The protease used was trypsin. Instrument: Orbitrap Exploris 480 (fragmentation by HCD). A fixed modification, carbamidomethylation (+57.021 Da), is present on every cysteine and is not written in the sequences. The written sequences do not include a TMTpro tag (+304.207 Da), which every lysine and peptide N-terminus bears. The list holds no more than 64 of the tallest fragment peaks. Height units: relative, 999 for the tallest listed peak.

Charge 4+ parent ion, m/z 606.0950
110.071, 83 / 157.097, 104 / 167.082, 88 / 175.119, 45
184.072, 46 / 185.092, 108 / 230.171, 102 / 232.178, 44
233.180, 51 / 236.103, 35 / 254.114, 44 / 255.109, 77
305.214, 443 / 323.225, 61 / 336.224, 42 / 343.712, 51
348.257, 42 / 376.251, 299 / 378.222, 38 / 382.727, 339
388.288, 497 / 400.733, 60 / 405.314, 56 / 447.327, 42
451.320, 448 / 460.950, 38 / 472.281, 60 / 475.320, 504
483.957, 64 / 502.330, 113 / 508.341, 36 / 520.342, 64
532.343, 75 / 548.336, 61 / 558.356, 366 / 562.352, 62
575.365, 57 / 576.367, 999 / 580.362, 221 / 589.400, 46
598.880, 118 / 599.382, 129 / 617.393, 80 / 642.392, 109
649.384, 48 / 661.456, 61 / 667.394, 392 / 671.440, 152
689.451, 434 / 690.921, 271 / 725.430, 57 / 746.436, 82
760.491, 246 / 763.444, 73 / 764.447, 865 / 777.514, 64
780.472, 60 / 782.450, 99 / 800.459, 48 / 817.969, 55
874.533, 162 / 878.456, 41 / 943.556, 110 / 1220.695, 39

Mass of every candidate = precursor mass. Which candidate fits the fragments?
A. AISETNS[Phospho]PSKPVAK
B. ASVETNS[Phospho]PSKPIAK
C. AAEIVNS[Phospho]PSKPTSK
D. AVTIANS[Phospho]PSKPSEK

D, AVTIANS[Phospho]PSKPSEK.

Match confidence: almost certain
Explained peaks: y1 (451.320), y2 (580.362), y3 (667.394), y4 (764.447), y4++ (382.727), y5++ (598.880), y6++ (642.392), y7++ (690.921), y7+++ (460.950), b1 (376.251), b2 (475.320), b3 (576.367), b4 (689.451), b5 (760.491), b6 (874.533), y2-H2O (562.352), y3-H2O (649.384), y4-H2O (746.436), y8-H3PO4++ (725.430), y9-H3PO4++ (782.450), y10-H3PO4++ (817.969), b3-H2O (558.356), b4-H2O (671.440), b7-H3PO4 (943.556), b10-H3PO4++ (780.472), a1 (348.257), a2 (447.327), a4 (661.456), PS-CO internal (157.097), PS-H2O internal (167.082), PS internal (185.092), SK-H2O internal (502.330), SK internal (520.342), PSK-H2O internal (599.382), PSK internal (617.393), tag ion (305.214)